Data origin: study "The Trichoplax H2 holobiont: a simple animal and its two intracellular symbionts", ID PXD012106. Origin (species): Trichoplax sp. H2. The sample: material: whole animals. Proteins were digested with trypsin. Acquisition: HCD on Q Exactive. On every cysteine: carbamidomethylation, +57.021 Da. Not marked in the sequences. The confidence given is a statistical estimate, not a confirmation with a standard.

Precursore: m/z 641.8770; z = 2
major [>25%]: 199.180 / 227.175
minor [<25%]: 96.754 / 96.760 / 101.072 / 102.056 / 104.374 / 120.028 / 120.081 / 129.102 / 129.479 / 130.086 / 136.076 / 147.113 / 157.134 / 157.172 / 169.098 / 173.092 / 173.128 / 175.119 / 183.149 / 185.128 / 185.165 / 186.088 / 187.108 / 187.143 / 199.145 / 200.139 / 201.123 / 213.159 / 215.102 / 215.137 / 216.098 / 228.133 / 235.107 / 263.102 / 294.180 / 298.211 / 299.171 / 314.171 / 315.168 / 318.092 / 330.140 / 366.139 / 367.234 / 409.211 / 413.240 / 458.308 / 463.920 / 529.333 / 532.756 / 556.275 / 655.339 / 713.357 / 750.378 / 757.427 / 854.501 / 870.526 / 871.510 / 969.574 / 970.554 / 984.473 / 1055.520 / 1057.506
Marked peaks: 175.119 y1, 458.308 y4, 757.427 y7, 969.574 y9, 215.102 b2, 314.171 b3, 413.240 b4, 187.108 a2
First choice: VDVVINNAGILR, confident, 99%
PTMs: none
Elemental formula: C56H99N17O17
Error: -0.8 ppm
Intensity explained: 18%
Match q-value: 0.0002
Order not fixed by the main ion series: V1-D2, N6-A8, G9-L11